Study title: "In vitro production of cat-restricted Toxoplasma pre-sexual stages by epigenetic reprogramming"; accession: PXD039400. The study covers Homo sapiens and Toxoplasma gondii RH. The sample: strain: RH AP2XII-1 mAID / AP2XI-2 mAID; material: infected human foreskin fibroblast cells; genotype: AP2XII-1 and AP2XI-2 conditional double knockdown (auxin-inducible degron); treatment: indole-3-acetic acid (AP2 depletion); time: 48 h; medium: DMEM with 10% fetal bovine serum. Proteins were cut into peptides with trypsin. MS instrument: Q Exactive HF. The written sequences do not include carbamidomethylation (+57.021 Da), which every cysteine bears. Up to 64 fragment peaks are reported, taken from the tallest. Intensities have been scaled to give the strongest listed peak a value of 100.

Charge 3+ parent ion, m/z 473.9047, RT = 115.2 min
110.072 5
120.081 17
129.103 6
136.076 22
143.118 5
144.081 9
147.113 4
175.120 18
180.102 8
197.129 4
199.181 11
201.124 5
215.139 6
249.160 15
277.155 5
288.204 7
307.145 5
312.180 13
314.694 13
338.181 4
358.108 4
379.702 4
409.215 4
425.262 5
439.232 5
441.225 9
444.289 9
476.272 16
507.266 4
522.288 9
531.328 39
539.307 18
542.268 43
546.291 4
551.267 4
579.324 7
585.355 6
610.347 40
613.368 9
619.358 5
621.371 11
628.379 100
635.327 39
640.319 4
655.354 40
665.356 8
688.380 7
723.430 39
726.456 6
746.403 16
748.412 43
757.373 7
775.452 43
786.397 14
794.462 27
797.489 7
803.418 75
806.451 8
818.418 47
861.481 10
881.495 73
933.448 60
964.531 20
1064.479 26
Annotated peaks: 175.120 is y1; 312.180 is y2; 441.225 is y3; 542.268 is y4; 655.354 is y5; 818.418 is y6; 933.448 is y7; 1064.479 is y8; 199.181 is a2; 110.072 is immonium H; 136.076 is immonium Y
Leading candidate: LLEMDYLTEHR (confident)
Chemical formula: C62H98N16O20S
Monoisotopic mass: 1418.6864 Da
Precursor mass error: +4.1 ppm
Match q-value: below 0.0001
Order not fixed by the main ion series: L1-E3
Probably mixed in: YLLM[+15.9949]SALANHLR (3+), giving 277.155 is b2; 288.204 is y2; 425.262 is y3; 539.307 is y4; 610.347 is y5; 723.430 is y6; 794.462 is y7; 881.495 is y8